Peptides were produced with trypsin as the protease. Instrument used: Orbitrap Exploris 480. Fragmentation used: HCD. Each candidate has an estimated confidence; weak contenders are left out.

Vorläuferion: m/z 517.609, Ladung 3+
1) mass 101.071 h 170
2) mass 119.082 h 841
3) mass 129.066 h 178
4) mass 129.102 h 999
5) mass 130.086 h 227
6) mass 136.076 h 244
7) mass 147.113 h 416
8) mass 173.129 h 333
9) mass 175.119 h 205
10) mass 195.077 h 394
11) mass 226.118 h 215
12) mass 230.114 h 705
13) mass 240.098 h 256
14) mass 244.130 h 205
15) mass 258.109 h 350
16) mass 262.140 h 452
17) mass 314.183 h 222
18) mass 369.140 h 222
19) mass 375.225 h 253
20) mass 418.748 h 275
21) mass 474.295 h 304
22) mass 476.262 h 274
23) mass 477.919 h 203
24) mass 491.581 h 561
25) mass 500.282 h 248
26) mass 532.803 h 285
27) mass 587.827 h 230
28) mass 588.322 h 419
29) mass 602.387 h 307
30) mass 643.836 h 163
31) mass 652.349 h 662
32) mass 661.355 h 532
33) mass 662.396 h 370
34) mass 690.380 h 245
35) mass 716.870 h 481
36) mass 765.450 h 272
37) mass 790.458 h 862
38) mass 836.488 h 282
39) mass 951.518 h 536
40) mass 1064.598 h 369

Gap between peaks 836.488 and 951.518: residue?
Delta = 115.030; match: aspartate (D) (residue mass 115.027).

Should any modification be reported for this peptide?
No.

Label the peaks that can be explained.
- 101.071: Imm-Q
- 129.102: y1-H2O
- 130.086: y1-NH3
- 136.076: Imm-Y
- 147.113: y1
- 230.114: b2
- 240.098: QE-H2O internal
- 244.130: y2-H2O
- 258.109: QE internal
- 262.140: y2
- 375.225: y3
- 418.748: y7 2+
- 474.295: y4
- 476.262: y8 2+
- 532.803: y9 2+
- 587.827: y10-H2O 2+
- 588.322: y10-NH3 2+
- 602.387: y5
- 652.349: y11-H2O 2+
- 661.355: y11 2+
- 716.870: y12-NH3 2+
- 765.450: y6
- 836.488: y7
- 951.518: y8
- 1064.598: y9

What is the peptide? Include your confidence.
TQEQLDAYKVIDK (prob. 99%)

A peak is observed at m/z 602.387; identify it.
The peak at m/z 602.387 belongs to y5, i.e. the last 5 residues (KVIDK), charge 1+.